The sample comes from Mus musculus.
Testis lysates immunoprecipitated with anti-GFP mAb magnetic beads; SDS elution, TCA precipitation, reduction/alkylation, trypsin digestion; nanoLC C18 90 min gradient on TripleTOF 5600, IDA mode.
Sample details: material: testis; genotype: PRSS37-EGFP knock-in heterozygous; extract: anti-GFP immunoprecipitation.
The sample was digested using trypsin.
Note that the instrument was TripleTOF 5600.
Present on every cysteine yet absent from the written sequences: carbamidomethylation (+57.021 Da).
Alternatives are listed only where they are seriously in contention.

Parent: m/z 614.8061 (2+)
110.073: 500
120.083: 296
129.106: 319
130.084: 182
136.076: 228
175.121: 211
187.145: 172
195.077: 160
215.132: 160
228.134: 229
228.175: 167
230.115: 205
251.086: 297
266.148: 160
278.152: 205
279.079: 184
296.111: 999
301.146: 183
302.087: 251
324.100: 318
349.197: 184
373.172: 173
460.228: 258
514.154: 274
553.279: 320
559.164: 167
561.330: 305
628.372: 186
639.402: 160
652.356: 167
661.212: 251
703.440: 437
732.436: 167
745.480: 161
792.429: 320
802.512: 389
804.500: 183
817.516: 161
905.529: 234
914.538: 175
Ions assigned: 278.152 y2, 349.197 y3, 792.429 y7, 905.529 y8, 324.100 b2, 130.084 y1-17, 460.228 y4-17, 296.111 a2, 136.076 imm. Y
Candidate: CYLTLTQAMK
Certainty: 0.90
PTMs: only the fixed ones | Mass error: -1.2 ppm | Matched intensity: 29% | Bonds covered: 4 of 9 | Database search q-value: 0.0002 | Taxon: Mus musculus | Neutral mass: 1227.598 Da